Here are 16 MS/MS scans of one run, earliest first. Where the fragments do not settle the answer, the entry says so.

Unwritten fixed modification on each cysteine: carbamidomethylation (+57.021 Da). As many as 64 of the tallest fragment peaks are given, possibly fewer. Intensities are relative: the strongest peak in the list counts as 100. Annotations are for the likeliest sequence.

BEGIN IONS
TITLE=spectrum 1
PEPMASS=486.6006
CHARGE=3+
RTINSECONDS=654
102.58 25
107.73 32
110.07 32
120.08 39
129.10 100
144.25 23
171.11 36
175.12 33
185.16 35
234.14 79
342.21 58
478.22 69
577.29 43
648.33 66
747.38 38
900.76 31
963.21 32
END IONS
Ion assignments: y2 (234.14); y4 (478.22); y5 (577.29); y6 (648.33); y7 (747.38); b2++ (129.10); int VA (171.11)
Call: KKPEEVVAVEDSK
Probability: 0.99
Modified residues: none; Molecular formula: C63H108N16O23; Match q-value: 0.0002; Species: Aspergillus brasiliensis

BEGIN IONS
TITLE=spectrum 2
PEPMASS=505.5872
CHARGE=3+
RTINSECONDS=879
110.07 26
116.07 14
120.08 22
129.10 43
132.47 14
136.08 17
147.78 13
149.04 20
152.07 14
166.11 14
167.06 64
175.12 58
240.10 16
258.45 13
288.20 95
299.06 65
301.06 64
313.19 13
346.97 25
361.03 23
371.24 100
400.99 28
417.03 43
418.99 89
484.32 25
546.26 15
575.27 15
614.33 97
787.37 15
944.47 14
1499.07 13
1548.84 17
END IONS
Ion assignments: y1 (175.12); y3 (371.24); y4 (484.32); y8 (944.47); b2-NH3 (240.10)
Call: QQEGKSEDEIPVR
Probability: 0.90
Modified residues: none; Molecular formula: C62H103N19O25; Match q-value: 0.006; Species: Aspergillus brasiliensis

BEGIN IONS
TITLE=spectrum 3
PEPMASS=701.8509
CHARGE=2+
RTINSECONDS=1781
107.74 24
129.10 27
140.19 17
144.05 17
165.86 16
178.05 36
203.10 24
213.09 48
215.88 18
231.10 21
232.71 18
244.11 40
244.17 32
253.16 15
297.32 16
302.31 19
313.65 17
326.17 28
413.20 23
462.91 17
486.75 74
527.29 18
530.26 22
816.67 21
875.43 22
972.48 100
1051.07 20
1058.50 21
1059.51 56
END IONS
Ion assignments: y2 (244.17); y8 (875.43); y9 (972.48); y9++ (486.75); y10 (1059.51); y10++ (530.26); b2 (231.10); y1-H2O (129.10); b2-H2O (213.09); b3-H2O (326.17); b4-H2O (413.20); a2 (203.10)
Call: ETISPGNGQQFPK
Probability: 0.90
Modified residues: none; Molecular formula: C61H95N17O21; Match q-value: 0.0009; Species: Aspergillus brasiliensis

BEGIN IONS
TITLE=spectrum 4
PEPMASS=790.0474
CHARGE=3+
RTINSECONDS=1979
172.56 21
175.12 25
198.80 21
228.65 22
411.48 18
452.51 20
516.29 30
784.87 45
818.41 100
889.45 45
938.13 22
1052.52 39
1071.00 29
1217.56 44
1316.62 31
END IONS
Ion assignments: y1 (175.12); y5 (516.29); y9 (818.41); y10 (889.45); y11 (1052.52); y21++ (1071.00); b12 (1217.56); b13 (1316.62)
Call: GAVDETRPNYGGVYAGTGSNAGVR
Probability: 0.90
Modified residues: none; Molecular formula: C99H154N32O36; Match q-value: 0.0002; Species: Aspergillus brasiliensis

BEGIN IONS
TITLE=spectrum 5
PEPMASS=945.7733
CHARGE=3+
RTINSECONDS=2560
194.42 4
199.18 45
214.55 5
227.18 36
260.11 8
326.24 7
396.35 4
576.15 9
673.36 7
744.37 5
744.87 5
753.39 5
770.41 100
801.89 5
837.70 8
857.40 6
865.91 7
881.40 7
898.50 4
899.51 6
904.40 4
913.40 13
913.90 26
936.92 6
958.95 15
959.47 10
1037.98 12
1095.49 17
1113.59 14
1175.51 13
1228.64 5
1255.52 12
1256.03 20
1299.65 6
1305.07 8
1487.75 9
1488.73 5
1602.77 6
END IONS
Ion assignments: y6 (673.36); y7 (770.41); y8 (898.50); y10 (1113.59); y11 (1228.64); y12 (1299.65); y14 (1487.75); y14++ (744.37); y15 (1602.77); y15++ (801.89); y16++ (865.91); y17++ (958.95); y19++ (1037.98); y20++ (1095.49); y21++ (1175.51); y22++ (1255.52); y23++ (1305.07); b2 (227.18); b3 (326.24); y7-NH3 (753.39); y16-NH3++ (857.40); a2 (199.18); int VC (260.11); y14++ 13C (744.87); y22++ 13C (1256.03)
Call: LIVCCDGTWQDSTADSQKPPSNVTR
Probability: 0.99
Modified residues: only the fixed ones; Molecular formula: C117H187N35O43S2; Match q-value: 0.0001; Species: Aspergillus brasiliensis

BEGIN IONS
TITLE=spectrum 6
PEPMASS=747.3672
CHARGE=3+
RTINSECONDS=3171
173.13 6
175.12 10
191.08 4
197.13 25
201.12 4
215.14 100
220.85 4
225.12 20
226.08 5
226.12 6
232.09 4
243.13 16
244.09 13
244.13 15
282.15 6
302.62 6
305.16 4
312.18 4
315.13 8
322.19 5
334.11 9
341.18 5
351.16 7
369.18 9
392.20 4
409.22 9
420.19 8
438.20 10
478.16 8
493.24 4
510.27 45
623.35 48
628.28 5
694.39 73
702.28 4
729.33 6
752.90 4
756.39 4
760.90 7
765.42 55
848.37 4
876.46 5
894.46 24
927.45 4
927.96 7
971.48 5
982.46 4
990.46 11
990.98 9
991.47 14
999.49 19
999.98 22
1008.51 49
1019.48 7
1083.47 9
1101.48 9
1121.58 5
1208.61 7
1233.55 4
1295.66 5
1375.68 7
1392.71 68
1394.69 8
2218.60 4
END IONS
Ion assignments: y1 (175.12); y2 (322.19); y3 (409.22); y4 (510.27); y5 (623.35); y5++ (312.18); y6 (694.39); y7 (765.42); y8 (894.46); y9 (1008.51); y10 (1121.58); y11 (1208.61); y12 (1295.66); y13 (1392.71); y14++ (760.90); y17++ (927.45); y19++ (999.49); b2 (243.13); b8 (848.37); y2-NH3 (305.16); y3-NH3 (392.20); y4-NH3 (493.24); y8-H2O (876.46); y9-NH3 (991.47); y13-NH3 (1375.68); y19-H2O++ (990.46); y19-NH3++ (990.98); b2-H2O (225.12); b3-H2O (282.15); b4-H2O (369.18); b7-H2O (702.28); b11-H2O (1101.48); b14-H2O++ (729.33); a2 (215.14); int SI-CO (173.13); int SI (201.12); int NE-H2O (226.08); int GSS (232.09); int NE (244.09); int DK (244.13); int NEA (315.13); int SMD (334.11); int DKP (341.18)
Call: EIGSSMDKPSSINEAAITSFR
Probability: 0.99
Modified residues: none; Molecular formula: C94H154N26O35S; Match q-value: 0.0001; Species: Aspergillus brasiliensis

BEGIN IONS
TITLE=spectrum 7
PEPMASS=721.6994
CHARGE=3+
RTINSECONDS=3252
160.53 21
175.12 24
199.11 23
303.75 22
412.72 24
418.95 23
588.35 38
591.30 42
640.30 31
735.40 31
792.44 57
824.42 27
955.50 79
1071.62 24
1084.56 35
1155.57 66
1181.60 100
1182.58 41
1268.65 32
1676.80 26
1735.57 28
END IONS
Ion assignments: y1 (175.12); y6 (588.35); y8 (792.44); y9 (955.50); y10 (1084.56); y11 (1181.60); y11++ (591.30); y12 (1268.65); b7 (640.30); b9 (824.42); b9++ (412.72)
Call: HAGVSSTIAASPEYGFGALTAR
Probability: 0.90
Modified residues: none; Molecular formula: C95H147N27O31; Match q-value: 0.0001; Species: Aspergillus brasiliensis

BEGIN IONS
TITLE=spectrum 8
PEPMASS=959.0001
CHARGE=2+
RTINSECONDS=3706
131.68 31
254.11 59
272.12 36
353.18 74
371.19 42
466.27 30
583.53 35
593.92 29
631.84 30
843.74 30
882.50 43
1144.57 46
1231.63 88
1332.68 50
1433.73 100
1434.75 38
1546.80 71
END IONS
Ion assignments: y9 (882.50); y12 (1231.63); y13 (1332.68); y14 (1433.73); y15 (1546.80); b3 (272.12); b4 (371.19); b3-H2O (254.11); b4-H2O (353.18); b5-H2O (466.27)
Call: SPSVLTTSFDTGPNGPIVK
Probability: 0.90
Modified residues: none; Molecular formula: C85H137N21O29; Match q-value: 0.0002; Species: Aspergillus brasiliensis

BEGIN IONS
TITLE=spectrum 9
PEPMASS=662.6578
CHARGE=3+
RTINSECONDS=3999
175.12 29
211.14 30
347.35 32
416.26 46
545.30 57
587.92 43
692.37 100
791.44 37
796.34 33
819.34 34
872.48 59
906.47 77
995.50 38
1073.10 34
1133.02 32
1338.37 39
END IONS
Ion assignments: y1 (175.12); y3 (416.26); y4 (545.30); y5 (692.37); y6 (791.44); y7 (906.47); b6 (796.34)
Call: FEKEFDGVQDVFELQR
Probability: 0.90
Modified residues: none; Molecular formula: C90H132N22O29; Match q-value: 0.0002; Species: Aspergillus brasiliensis

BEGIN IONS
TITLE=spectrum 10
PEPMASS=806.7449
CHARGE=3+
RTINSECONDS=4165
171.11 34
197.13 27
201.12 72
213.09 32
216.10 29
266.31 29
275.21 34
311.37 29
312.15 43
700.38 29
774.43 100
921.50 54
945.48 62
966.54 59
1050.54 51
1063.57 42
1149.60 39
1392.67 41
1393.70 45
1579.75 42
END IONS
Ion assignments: y2 (275.21); y7 (774.43); y8 (921.50); y9 (1050.54); y10 (1149.60); y16++ (945.48); b2 (201.12); int PD (213.09); int TN (216.10); int PDV (312.15)
Call: ISITNPDVWNEVEFPSESVKK
Probability: 0.90
Modified residues: none; Molecular formula: C109H168N26O36; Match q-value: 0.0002; Species: Aspergillus brasiliensis

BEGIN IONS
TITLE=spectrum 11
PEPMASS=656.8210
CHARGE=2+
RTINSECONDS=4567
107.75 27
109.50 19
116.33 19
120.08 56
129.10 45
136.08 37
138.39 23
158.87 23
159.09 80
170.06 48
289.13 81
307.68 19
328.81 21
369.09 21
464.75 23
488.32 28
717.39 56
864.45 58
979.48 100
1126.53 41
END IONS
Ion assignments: y4 (488.32); y7 (717.39); y8 (864.45); y9 (979.48); imm F (120.08); imm W (159.09)
Call: WFDFGGDTIVR
Probability: 0.90
Modified residues: none; Molecular formula: C62H85N15O17; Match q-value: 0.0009; Species: Aspergillus brasiliensis

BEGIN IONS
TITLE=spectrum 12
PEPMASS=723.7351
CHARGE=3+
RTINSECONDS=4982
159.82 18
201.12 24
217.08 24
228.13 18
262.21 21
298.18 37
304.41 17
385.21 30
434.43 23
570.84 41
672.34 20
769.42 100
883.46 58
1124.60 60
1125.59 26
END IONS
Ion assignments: y7 (769.42); y7++ (385.21); y8 (883.46); y11 (1124.60); b3-H2O (298.18); int SE (217.08); int IN (228.13)
Call: TTILAPSTFIGAINPSELAPR
Probability: 0.60

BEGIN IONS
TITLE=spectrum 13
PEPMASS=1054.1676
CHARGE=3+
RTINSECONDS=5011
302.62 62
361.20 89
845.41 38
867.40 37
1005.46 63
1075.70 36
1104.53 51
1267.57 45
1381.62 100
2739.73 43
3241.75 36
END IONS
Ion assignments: y2 (361.20); y7 (845.41); y8 (1005.46); y9 (1104.53); y10 (1267.57); b13 (1381.62)
Call: SIDAPVFHVNADDVEAVNYVCQVAADWR
Probability: 0.60

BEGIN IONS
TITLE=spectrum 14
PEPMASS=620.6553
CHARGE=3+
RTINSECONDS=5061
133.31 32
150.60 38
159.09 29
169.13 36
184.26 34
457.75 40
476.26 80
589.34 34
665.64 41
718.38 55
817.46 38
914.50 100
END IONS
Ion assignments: y4 (476.26); y5 (589.34); y6 (718.38); y7 (817.46); y8 (914.50)
Call: AGLFDEEIAPVELPGFR
Probability: 0.90
Modified residues: none; Molecular formula: C86H130N20O26; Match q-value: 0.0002; Species: Aspergillus brasiliensis

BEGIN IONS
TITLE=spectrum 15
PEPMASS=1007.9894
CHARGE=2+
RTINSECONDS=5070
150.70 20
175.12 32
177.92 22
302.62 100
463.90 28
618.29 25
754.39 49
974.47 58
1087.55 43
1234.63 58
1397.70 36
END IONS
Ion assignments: y1 (175.12); y7 (754.39); y9 (974.47); y10 (1087.55); y11 (1234.63); y12 (1397.70); b6 (618.29)
Call: DAGFNLYFLGYPAANPER
Probability: 0.90
Modified residues: none; Molecular formula: C94H131N23O27; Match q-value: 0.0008; Species: Aspergillus brasiliensis

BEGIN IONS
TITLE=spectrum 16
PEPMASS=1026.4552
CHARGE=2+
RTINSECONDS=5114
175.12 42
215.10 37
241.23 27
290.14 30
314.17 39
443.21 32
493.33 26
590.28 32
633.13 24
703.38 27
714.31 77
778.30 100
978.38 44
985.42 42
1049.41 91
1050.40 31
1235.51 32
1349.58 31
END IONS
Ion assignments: y1 (175.12); y2 (290.14); y6 (778.30); y8 (978.38); y9 (1049.41); y10 (1235.51); b2 (215.10); b3 (314.17); b4 (443.21); b5 (590.28); b6 (703.38); y6-CH4SO (714.31); y9-CH4SO (985.42)
Call: DVVEFLNWAAEPEM(+15.99)DDR
Probability: 0.99
Modified residues: oxidation on M14; Molecular formula: C89H130N22O32S; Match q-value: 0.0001; Species: Aspergillus brasiliensis

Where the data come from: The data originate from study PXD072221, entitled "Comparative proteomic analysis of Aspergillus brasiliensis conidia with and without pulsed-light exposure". The sample analysed here came from Aspergillus brasiliensis CBS 101740. Experimental condition: strain: CBS 101740; material: conidia; treatment: pulsed light; dose: 1.24 J/cm2. Enzyme used for proteolysis: trypsin. Mass spectrometer used: Q Exactive HF.